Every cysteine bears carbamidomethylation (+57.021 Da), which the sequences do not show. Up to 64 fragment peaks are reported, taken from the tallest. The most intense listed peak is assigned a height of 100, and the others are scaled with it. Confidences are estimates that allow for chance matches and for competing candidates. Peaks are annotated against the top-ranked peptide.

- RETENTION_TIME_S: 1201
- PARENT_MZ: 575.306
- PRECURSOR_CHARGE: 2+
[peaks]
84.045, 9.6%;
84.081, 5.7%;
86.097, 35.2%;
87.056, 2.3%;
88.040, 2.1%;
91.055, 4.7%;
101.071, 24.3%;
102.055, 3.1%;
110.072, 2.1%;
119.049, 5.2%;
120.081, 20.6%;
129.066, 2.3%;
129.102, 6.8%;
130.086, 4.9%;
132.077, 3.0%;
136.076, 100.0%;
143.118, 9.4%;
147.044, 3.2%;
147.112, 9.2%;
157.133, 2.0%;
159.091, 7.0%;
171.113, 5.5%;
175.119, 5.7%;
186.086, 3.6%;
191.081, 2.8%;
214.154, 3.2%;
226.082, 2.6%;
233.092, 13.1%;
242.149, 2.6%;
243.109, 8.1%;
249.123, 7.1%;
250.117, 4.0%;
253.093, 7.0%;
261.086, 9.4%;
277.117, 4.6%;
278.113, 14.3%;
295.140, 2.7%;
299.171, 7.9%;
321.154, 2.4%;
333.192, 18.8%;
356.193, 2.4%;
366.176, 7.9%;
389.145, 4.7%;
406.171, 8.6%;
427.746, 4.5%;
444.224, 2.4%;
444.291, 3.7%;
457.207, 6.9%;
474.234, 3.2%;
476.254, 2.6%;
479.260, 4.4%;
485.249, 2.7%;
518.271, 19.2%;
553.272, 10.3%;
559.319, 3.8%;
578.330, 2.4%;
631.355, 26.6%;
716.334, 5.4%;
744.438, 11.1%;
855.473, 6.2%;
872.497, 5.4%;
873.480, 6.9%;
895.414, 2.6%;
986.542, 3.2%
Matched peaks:
- 84.045: immonium Q-NH3
- 84.081: immonium K-NH3
- 86.097: immonium L/I
- 87.056: immonium N
- 101.071: immonium Q
- 129.102: y1-H2O
- 130.086: y1-NH3
- 136.076: immonium Y
- 143.118: internal LG-CO
- 147.112: y1
- 159.091: immonium W
- 171.113: internal LG
- 186.086: internal GQ
- 214.154: internal QI-CO
- 242.149: internal QI
- 243.109: internal NQ
- 250.117: a2
- 261.086: b2-NH3
- 278.113: b2
- 299.171: internal LGQ
- 333.192: y2
- 356.193: internal NQI
- 389.145: b3-NH3
- 406.171: b3
- 444.224: y3-NH3
- 485.249: internal LGQW
- 518.271: y4
- 631.355: y5
- 744.438: y6
- 855.473: y7-NH3
- 872.497: y7
- 986.542: y8
Likeliest peptide: YNQILGQWK
Reliability: 0.99
Also possible: none in contention
Modified residues: none
Formula: C54H80N14O14
Calculated monoisotopic mass: 1148.5978 Da
Share of listed intensity explained: 70%
Source protein: PpiC-type peptidyl-prolyl cis-trans isomerase (Cthe_2633, A3DIQ3)
Neutral mass: 1148.597 Da
Residues whose order the peaks leave open: G6-Q7
Apparently also in the isolation window: DHIIVSDDLYGGTYR/3 at m/z 575.28, with y1 175.119, b2 253.093, b3 366.176, b4 479.260, y5 553.272, b5 578.330, y6 716.334, b8 895.414

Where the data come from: Conditions of this sample: organism: SEM1b microbial consortium (Ruminiclostridium thermocellum, Coprothermobacter proteolyticus, Methanothermobacter thermautotrophicus and others); material: cells from culture; medium: spruce cellulose medium; time: 18 h. enzyme=trypsin. Recorded with HCD fragmentation (instrument: Q Exactive).